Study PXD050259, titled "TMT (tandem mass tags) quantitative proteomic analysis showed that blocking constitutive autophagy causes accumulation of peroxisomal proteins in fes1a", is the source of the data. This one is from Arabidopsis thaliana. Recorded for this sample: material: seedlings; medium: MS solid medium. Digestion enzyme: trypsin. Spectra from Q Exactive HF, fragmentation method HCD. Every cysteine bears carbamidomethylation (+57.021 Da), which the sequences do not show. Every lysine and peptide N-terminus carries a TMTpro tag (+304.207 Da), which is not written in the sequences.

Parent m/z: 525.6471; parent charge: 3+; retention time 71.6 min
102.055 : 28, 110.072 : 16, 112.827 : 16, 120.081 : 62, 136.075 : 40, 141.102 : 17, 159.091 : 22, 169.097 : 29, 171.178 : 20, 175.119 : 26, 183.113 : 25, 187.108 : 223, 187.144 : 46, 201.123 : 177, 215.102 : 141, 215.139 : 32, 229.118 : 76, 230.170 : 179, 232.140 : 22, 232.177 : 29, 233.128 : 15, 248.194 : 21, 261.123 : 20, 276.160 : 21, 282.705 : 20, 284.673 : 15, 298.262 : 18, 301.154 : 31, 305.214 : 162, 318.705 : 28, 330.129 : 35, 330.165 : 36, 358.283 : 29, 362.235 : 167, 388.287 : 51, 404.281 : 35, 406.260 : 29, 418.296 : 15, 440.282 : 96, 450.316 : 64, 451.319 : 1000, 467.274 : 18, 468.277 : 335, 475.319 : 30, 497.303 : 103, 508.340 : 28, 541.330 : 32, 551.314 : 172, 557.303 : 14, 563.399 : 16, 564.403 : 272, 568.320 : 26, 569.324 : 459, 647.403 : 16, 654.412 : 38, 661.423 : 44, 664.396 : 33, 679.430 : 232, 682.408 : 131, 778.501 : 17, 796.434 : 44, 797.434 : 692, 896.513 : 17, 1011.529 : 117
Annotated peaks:
451.319	y1
797.434	b4
569.324	b2
468.277	b1
564.403	y2
679.430	y3
187.108	internal-DV-CO
201.123	internal-LD-CO
551.314	b2-H2O
305.214	cleaved tag
215.102	internal-DV
682.408	b3
1011.529	b6
440.282	a1
229.118	internal-LD
187.144	internal-TL-CO
661.423	y3-H2O
136.075	Y immonium
654.412	a3
330.165	internal-TLD
330.129	internal-DVD
664.396	b3-H2O
541.330	a2
215.139	internal-TL
282.705	y2²⁺
778.501	y4
Proposed sequence: YTLDVDLK
Reliability: confident, 99%
Close rivals: none
Modified residues: only the fixed ones | Formula: C60[13C]14H121N11[15N]4O21 | Calculated mass: 1573.9213 Da | Precursor mass error: -1.1 ppm | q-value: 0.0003